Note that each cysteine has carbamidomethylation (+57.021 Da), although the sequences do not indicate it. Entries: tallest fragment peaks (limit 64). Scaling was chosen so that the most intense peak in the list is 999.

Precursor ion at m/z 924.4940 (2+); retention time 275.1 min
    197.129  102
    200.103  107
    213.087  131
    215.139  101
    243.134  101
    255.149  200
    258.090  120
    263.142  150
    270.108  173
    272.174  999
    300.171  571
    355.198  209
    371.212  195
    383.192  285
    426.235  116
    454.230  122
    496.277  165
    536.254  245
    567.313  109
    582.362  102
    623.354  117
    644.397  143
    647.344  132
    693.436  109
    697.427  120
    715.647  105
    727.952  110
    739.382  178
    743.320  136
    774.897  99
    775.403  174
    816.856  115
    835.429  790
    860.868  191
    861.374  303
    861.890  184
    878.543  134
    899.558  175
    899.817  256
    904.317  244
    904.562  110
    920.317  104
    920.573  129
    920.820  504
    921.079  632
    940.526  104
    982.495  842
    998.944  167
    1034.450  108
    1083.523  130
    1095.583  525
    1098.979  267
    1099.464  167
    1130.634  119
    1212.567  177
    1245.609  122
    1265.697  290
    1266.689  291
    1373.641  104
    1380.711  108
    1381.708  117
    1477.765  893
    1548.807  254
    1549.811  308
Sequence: WLAPDGLIFPDRATLY (very strong)
Mass error: +6.3 ppm | Cleavages seen: 9 of 15 | From protein: Protein arginine N-methyltransferase 1 (PRMT1, Q99873) | Species: Homo sapiens | Measured neutral mass: 1846.973 Da | Residues whose order the peaks leave open: W1-L2, G6-L7, P10-D11, A13-Y16
Assigned peaks:
  197.129 int TL-H2O
  213.087 int PD
  215.139 int TL
  270.108 int PDG
  272.174 a2+
  300.171 b2+
  371.212 b3+
  383.192 int PDGL
  496.277 int PDGLI
  623.354 y5+
  739.382 y13++
  774.897 y14++
  775.403 y14++ isotope
  835.429 y7+
  982.495 y8+
  1095.583 y9+
  1265.697 y11+
  1380.711 y12+
  1381.708 b12+
  1477.765 y13+
  1548.807 y14+
  1549.811 y14+ isotope

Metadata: Sampled organism(s): Homo sapiens. Sample details: material: cell lysate tryptic digest; method: 1D RP UHPLC-MS/MS, 360 min gradient. Method used for fragmentation: HCD.